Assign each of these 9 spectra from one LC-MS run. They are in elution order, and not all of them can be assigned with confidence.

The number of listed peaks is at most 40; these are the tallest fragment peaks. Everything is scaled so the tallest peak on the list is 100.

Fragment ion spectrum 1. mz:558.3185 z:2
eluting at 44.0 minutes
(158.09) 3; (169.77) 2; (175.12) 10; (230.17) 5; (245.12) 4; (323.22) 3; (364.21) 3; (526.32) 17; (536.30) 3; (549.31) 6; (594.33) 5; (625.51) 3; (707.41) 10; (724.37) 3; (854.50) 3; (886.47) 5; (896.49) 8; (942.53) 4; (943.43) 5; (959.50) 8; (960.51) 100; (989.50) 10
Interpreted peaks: 175.12 (y1 +R) | 594.33 (b3 +(+304.21)-STT) | 707.41 (b4 +L) | 854.50 (b5 +F) | 158.09 (y1-17) | 245.12 (y2-17) | 549.31 (p-18(2+))
Possible identities: {"(+304.21)-STTLFSR": "likely, 75%", "anything else": "unlikely, 25%"}

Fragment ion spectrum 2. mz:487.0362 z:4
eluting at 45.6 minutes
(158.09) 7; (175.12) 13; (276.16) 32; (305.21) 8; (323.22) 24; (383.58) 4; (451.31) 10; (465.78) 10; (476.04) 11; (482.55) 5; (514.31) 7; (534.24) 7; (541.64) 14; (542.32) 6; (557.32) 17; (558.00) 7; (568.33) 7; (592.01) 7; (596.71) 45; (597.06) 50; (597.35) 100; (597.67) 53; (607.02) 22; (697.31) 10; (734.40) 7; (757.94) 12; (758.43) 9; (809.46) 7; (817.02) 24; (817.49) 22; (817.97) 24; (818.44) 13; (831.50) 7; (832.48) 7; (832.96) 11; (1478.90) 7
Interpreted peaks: no assignments
Possible identities: unknown

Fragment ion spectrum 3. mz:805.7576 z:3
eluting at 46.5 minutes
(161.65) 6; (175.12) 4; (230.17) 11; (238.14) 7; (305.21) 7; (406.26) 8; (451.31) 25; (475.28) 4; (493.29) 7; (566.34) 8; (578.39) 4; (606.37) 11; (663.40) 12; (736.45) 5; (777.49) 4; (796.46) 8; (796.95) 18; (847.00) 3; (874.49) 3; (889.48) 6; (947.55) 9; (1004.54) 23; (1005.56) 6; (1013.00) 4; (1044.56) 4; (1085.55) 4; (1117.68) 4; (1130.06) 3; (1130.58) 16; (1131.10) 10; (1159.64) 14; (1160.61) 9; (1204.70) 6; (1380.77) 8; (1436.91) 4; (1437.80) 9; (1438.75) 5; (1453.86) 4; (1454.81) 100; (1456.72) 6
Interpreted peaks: no assignments
Possible identities: no reliable match

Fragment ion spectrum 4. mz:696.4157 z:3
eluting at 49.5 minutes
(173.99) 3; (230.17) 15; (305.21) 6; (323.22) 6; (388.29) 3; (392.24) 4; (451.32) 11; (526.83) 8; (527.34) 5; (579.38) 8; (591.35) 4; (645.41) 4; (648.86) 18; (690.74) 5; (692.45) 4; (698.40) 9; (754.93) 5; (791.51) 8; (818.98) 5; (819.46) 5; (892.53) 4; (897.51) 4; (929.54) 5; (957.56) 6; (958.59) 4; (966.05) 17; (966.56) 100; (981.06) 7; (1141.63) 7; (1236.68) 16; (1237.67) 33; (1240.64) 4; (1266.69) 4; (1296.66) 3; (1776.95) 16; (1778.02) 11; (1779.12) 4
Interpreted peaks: 451.32 (y1 +K(+304.21)) | 579.38 (y2 +Q) | 692.45 (y3 +L) | 791.51 (y4 +V) | 392.24 (b1 +(+304.21)-S) | 526.83 (b4(2+) +LK(+304.21)D) | 591.35 (b5(2+) +E) | 648.86 (b6(2+) +D) | 698.40 (b7(2+) +V) | 754.93 (b8(2+) +L) | 818.98 (b9(2+) +Q) | 690.74 (p-17(3+)) | 305.21 (tag ion)
Possible identities: {"(+304.21)-SLK(+304.21)DEDVLQK(+304.21)": "probable, 95%"}

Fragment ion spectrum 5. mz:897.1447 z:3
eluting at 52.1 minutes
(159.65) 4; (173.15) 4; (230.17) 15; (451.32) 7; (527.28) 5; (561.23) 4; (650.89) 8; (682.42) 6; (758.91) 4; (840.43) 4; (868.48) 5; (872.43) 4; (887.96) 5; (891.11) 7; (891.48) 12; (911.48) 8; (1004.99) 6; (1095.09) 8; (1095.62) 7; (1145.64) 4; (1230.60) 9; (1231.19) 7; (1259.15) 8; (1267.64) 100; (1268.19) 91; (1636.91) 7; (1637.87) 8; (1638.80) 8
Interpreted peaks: 451.32 (y1 +K(+304.21)) | 868.48 (y6) | 650.89 (y7(2+) +K(+304.21)) | 758.91 (y9(2+) +SE) | 911.48 (b8) | 891.48 (p-17(3+))
Possible identities: {"(+42.01)-AC(+57.02)ARPLISVYSEK(+304.21)GESSGK(+304.21)": "probable, 85%", "anything else": "unlikely, 15%"}

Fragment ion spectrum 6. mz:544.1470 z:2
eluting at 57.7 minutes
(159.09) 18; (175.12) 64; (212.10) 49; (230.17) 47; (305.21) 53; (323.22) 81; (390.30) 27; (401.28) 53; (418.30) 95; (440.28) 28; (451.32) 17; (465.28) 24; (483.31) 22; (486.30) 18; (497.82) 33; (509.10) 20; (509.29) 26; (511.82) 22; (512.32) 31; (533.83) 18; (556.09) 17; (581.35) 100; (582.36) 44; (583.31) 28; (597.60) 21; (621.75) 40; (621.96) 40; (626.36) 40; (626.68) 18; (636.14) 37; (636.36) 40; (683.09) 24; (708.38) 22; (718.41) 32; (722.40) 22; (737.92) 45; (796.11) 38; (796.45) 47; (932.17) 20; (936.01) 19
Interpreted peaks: no assignments
Possible identities: none found

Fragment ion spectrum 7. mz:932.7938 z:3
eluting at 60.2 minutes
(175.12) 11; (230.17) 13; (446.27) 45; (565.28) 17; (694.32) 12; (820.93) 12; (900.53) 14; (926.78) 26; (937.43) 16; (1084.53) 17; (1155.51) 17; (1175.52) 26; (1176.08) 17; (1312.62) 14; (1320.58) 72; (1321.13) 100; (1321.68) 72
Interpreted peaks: no assignments
Possible identities: unknown

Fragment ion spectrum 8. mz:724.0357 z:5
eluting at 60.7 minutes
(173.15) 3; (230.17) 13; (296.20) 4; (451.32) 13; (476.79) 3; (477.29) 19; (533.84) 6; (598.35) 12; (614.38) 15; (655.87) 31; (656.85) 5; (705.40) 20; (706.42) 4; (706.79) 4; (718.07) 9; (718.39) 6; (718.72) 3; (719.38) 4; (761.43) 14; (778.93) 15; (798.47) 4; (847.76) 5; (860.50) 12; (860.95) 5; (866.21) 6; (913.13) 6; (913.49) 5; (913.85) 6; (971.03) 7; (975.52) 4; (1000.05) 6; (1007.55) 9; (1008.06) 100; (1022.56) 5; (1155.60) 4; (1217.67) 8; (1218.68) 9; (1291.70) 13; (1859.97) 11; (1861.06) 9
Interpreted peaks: no assignments
Possible identities: no confident match

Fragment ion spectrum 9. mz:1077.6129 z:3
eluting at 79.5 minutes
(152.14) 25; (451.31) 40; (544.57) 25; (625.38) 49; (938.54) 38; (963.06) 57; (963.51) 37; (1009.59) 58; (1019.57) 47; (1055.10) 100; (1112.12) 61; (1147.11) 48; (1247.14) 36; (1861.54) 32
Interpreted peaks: 451.31 (y1 +K(+304.21)) | 625.38 (y3 +SS) | 938.54 (y6 +AEI) | 1009.59 (y7 +A) | 1019.57 (b13(2+)) | 1055.10 (b14(2+) +A)
Possible identities: {"(+304.21)-VFPDK(+304.21)EVMLDAALALAAEISSK(+304.21)": "probable, 90%"}

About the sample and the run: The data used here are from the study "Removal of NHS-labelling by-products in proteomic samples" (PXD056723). Species in the dataset: Homo sapiens and Bos taurus. The sample: strain: Expi293; material: cell line tryptic peptides; treatment: Tris quench. Proteins were proteolysed with trypsin. Fragmentation was carried out by HCD, with Orbitrap Ascend as the instrument.